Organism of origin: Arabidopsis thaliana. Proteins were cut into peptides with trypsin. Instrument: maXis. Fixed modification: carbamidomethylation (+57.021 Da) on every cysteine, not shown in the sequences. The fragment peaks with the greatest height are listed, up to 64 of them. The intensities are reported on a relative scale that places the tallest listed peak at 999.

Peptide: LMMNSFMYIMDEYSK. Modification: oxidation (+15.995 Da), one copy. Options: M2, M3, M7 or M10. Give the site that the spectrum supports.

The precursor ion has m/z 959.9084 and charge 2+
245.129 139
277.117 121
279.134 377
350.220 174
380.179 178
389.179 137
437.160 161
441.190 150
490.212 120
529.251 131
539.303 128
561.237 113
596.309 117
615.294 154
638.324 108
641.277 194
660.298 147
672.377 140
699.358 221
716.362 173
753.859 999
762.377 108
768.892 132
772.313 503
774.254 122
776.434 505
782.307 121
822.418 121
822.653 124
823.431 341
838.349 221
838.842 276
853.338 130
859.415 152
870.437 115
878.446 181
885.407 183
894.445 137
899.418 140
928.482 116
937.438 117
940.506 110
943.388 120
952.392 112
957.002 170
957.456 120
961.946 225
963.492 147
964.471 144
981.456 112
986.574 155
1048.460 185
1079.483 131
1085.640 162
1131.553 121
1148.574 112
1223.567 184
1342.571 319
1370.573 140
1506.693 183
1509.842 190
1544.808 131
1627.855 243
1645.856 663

M7 bears the modification, and the peptide is LMMNSFM(ox)YIMDEYSK. Ion evidence (y(7) at 885.407 and y(8) at 1048.460) fits M7, not M10. When tested against b(4) at 490.212 and y(10) at 1342.571, the placement at M7 holds and the placement at M3 does not. Ion(s) b(2) at 245.129, b(4) at 490.212 and y(10) at 1342.571: match for M7, no match for M2.

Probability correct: 99%
Peak annotations: y(6) at 772.313, y(10) at 1342.571, y(5) at 641.277, y(8) at 1048.460, y(7) at 885.407, y(3)-17 at 380.179, b(2) at 245.129, b(7)-18 at 853.338, b(4) at 490.212